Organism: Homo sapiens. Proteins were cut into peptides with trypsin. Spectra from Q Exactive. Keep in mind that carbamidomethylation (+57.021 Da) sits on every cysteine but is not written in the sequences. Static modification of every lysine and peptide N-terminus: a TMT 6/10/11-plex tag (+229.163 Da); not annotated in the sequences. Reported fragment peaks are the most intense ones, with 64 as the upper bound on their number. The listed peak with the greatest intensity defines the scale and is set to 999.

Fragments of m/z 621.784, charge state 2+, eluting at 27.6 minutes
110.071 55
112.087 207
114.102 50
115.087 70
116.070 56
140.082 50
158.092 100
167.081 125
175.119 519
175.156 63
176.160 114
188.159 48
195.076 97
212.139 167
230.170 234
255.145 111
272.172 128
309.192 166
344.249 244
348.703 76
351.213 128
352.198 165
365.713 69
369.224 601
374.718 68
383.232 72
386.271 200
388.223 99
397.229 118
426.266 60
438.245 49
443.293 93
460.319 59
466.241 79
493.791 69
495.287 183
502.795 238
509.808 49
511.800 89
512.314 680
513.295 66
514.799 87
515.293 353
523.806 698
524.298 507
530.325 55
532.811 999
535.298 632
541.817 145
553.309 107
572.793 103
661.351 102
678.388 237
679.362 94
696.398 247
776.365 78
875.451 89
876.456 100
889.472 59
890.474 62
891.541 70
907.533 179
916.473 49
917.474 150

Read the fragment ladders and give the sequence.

The precursor ion at m/z 621.784 carries charge 2+, so its neutral mass is 1241.553 Da.

The y-ion series, read from the C-terminus, with a start of 19.018 (water plus a proton):
y1 175.119: +156.101 = R
y2 272.172: +97.053 = P
y3 369.224: +97.052 = P
End of the y ladder to MH+: 873.34 = an unassigned stretch

Reading from the N-terminal end, the b series starts at a proton (1.007):
b1 386.271: +385.264 = R with the terminal +229.16
b2 443.293: +57.022 = G

The complement of y 369.224 lies 431.05 from b 443.293: an unassigned stretch

Together the steps give RG[431.05 Da]PPR, with each open stretch written as its mass.

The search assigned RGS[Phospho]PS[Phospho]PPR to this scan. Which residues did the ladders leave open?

S[Phospho]PS[Phospho] weighs 431.049, for the gap of 431.05.
The peptide's calculated mass is 1241.552 Da.

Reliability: 99%
Peak assignments: b3-H3PO4 (512.31), y5-H3PO4 (535.30), y3 (369.22), y1 (175.12), cleaved tag (230.17), R-NH3 immonium (112.09), b1 (386.27), y3-NH3 (352.20), y3-H2O (351.21), y2 (272.17), y2-NH3 (255.15), precursor-H3PO4++ (572.79), y1-NH3 (158.09), b2 (443.29), b5-H3PO4 (776.37), b2-NH3 (426.27), y4-H3PO4 (438.25)